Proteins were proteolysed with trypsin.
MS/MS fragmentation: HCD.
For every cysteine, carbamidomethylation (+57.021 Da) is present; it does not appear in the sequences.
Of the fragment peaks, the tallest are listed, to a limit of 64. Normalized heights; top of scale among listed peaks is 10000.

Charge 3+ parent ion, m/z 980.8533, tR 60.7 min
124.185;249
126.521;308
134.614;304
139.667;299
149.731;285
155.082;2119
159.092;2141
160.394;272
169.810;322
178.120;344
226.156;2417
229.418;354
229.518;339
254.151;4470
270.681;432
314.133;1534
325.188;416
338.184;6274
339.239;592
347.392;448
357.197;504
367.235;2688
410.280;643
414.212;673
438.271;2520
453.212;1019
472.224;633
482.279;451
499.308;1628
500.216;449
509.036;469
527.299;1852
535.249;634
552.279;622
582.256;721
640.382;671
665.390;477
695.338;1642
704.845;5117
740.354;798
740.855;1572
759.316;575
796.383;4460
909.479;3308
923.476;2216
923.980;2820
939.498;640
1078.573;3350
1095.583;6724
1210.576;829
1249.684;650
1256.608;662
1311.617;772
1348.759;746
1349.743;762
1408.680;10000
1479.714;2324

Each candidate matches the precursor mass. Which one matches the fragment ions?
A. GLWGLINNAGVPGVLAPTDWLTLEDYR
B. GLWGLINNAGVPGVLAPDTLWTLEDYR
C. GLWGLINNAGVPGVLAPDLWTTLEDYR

The peptide is GLWGLINNAGVPGVLAPTDWLTLEDYR (A). Looking at matched b and y ions, we get 21 for A, 19 for B and 19 for C.

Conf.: 99%
Assignments:
  155.082 int. PG
  159.092 Imm-W
  254.151 int. GVP
  314.133 int. PTD
  325.188 int. AGVP
  338.184 y2
  357.197 b3
  367.235 int. PGVL
  414.212 b4
  438.271 int. PGVLA
  453.212 y3
  499.308 a5
  500.216 int. PTDW
  527.299 b5
  582.256 y4
  640.382 b6
  695.338 y5
  704.845 y11++
  740.354 y12++
  796.383 y6
  909.479 y7
  923.476 y16++
  923.980 y16++ M+1
  939.498 b9
  1078.573 b11-NH3
  1095.583 b11
  1210.576 y9
  1249.684 b13
  1311.617 y10
  1348.759 b14
  1408.680 y11
  1479.714 y12